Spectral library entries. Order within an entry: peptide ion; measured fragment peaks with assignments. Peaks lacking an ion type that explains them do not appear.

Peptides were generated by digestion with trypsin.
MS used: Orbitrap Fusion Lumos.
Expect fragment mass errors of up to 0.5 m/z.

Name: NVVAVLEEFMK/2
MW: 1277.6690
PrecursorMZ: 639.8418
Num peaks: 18
130.0 3 y1-NH3
147.1 7 y1
186.1 100 a2
197.1 3 b2-NH3
214.1 55 b2
278.1 8 y2
285.2 9 a3
296.0 4 b3-NH3
313.2 21 b3
342.1 4 y5++
384.2 8 b4
425.2 13 y3
554.2 19 y4
683.2 10 y5
796.3 23 y6
895.3 20 y7
966.4 13 y8
1065.5 6 y9
Est. probability: 0.99

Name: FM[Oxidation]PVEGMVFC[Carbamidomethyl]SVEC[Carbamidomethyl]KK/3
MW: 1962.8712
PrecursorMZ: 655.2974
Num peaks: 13
120.1 100 immonium F
129.1 44 y1-H2O
275.2 13 y2
295.1 20 b2
418.2 12 y3-NH3
435.2 23 y3
564.2 31 y4
578.8 11 y9++
663.3 26 y5
737.4 33 y12++
750.4 41 y6
835.4 23 y14++
910.4 38 y7
Est. probability: 0.98